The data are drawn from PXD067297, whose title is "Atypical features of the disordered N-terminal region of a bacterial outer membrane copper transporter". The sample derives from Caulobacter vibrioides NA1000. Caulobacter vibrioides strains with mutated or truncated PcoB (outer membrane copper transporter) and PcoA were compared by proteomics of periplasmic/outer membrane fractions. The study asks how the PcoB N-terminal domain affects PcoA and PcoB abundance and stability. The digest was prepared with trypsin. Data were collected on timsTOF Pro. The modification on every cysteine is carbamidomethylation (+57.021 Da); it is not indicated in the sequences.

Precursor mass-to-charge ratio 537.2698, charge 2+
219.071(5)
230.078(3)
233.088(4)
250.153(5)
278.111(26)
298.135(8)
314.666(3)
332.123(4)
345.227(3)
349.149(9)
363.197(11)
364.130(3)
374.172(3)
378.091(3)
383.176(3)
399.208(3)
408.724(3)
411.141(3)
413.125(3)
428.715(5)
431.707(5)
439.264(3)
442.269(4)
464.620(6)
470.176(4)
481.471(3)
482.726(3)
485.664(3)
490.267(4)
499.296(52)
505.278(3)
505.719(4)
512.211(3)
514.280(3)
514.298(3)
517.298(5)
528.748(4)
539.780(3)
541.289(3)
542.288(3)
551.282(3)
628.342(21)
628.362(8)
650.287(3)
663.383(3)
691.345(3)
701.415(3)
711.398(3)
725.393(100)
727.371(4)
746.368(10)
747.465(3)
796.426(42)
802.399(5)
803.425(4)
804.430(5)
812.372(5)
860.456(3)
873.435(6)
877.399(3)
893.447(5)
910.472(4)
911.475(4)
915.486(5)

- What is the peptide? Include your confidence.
  YNAPEPLNR 99%

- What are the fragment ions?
  725.393 (y6), 499.296 (y4), 796.426 (y7), 278.111 (b2), 628.342 (y5), 363.197 (y6²⁺), 349.149 (b3), 893.447 (y8-NH3), 250.153 (y4²⁺), 332.123 (b3-NH3), 910.472 (y8), 911.475 (y8 isotope), 528.748 (precursor-NH3²⁺), 551.282 (internal PEPLN)

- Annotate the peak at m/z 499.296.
  The m/z 499.296 peak is y4, meaning the last 4 residues (PLNR), charge 1+.

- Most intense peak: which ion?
  The ion y6 gives the peak at m/z 725.393; it corresponds to the last 6 residues (PEPLNR), charge 1+.

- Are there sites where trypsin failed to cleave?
  None.